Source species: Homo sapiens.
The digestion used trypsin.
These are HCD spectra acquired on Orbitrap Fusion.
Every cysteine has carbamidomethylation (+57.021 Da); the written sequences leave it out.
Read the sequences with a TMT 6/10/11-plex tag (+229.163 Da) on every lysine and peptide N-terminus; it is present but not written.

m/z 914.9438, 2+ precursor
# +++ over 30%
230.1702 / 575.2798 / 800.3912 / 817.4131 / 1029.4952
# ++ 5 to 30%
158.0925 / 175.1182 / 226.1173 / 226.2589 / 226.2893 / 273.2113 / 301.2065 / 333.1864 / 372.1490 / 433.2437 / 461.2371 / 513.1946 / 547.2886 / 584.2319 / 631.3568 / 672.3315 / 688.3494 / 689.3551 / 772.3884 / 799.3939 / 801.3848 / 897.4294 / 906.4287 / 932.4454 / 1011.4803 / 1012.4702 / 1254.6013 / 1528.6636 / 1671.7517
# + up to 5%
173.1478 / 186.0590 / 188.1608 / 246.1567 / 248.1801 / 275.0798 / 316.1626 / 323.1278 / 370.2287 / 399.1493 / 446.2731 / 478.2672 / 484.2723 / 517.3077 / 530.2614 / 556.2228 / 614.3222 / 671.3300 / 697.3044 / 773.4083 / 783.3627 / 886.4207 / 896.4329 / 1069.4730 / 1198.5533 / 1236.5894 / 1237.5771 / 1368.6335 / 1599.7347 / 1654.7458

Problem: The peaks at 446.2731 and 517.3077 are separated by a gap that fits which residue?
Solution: Here the gap is 71.0346, a match for alanine (A) with its residue mass of 71.0371.

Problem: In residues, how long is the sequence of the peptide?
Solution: Number of residues: 15.

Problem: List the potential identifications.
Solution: ACNPQPN[+0.9840]GENAISAR
Match confidence: confident, 99%

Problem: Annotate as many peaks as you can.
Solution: 175.1182 -> y1, 246.1567 -> y2, 333.1864 -> y3, 446.2731 -> y4, 517.3077 -> y5, 631.3568 -> y6, 817.4131 -> y8, 932.4454 -> y9, 1029.4952 -> y10, 1254.6013 -> y12, 1368.6335 -> y13, 1528.6636 -> y14, 301.2065 -> b1, 461.2371 -> b2, 575.2798 -> b3, 672.3315 -> b4, 800.3912 -> b5, 897.4294 -> b6, 1012.4702 -> b7, 1654.7458 -> b14, 158.0925 -> y1-NH3, 316.1626 -> y3-NH3, 614.3222 -> y6-NH3, 799.3939 -> y8-H2O, 1011.4803 -> y10-H2O, 1236.5894 -> y12-H2O, 1237.5771 -> y12-NH3, 783.3627 -> b5-NH3, 273.2113 -> a1, 433.2437 -> a2, 547.2886 -> a3, 906.4287 -> p-NH3++, 226.1173 -> int PQ, 275.0798 -> int CN, 372.1490 -> int GENA, 399.1493 -> int PN[+0.9840]GE, 513.1946 -> int PN[+0.9840]GEN, 584.2319 -> int PN[+0.9840]GENA, 230.1702 -> intact tag